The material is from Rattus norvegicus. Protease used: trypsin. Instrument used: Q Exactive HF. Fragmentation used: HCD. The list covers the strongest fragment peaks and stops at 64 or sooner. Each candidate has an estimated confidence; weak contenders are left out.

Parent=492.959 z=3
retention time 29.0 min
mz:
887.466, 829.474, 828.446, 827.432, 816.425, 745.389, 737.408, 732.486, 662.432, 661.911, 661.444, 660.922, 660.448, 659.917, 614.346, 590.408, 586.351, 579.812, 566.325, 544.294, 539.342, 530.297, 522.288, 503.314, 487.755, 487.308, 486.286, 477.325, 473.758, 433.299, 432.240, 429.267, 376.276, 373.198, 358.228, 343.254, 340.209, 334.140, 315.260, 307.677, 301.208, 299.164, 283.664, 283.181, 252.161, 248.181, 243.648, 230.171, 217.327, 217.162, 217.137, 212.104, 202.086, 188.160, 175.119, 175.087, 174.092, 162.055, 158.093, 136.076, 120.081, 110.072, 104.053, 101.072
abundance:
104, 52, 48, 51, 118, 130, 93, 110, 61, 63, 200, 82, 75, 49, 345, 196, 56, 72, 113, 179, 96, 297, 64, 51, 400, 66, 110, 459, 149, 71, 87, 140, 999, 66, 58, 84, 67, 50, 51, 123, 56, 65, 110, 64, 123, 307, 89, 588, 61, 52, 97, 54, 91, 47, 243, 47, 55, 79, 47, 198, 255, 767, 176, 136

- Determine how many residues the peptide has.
  9 amino acid residues.

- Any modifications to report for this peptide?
  Yes, a TMT 6/10/11-plex tag on the N-terminus and a TMT 6/10/11-plex tag on K9.

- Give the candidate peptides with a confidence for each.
  [TMT6plex]-QQQMAALTK[TMT6plex] [99%]

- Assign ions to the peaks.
  376.276 [y1], 477.325 [y2], 590.408 [y3], 661.444 [y4], 732.486 [y5], 358.228 [b1], 486.286 [b2], 614.346 [b3], 745.389 [b4], 816.425 [b5], 887.466 [b6], 586.351 [a3], 101.072 [imm. Q], 104.053 [imm. M], 230.171 [cleaved tag]

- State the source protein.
  Structural maintenance of chromosomes flexible hinge domain containing 1 (Smchd1, A0A8I6GAU4), residues 1706 to 1714; number of other genes with the same peptide: 1.

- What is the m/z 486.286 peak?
  Peak at m/z 486.286, assigned b2: the first 2 residues (QQ), charge 1+.

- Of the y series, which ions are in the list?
  y1, y2, y3, y4 and y5.